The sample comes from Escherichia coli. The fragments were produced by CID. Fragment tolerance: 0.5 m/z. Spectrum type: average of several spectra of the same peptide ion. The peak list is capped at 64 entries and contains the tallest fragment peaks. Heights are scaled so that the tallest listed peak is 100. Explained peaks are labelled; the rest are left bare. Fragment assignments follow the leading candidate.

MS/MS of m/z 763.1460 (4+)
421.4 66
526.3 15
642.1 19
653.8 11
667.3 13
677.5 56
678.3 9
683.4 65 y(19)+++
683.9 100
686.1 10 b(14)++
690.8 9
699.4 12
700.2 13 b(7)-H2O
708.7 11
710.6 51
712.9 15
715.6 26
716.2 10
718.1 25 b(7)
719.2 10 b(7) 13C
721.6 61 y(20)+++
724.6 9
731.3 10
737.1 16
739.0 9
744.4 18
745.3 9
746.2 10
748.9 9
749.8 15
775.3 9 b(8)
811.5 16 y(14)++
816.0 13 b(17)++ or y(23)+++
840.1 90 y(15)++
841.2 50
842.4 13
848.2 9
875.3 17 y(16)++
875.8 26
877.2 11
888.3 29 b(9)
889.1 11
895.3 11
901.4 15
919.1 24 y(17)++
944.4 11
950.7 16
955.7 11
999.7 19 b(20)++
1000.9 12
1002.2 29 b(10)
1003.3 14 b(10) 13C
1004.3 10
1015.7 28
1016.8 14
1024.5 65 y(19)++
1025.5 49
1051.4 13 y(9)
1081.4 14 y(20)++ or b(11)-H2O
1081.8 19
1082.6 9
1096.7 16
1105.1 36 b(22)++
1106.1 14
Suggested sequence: AIM(+15.99)ASDLGLNPNSAGSDIRVPLPPLTEER
Confidence: confident, 99%
Elemental formula: C130H217N37O45S; Intensity explained: 39%; Bonds covered: 10 of 28; Source protein: Ribosome-recycling factor (frr, P0A805); Stretches of unproven order: A1-L7, P11-N12, S16-V20, P21-L22, P23-R29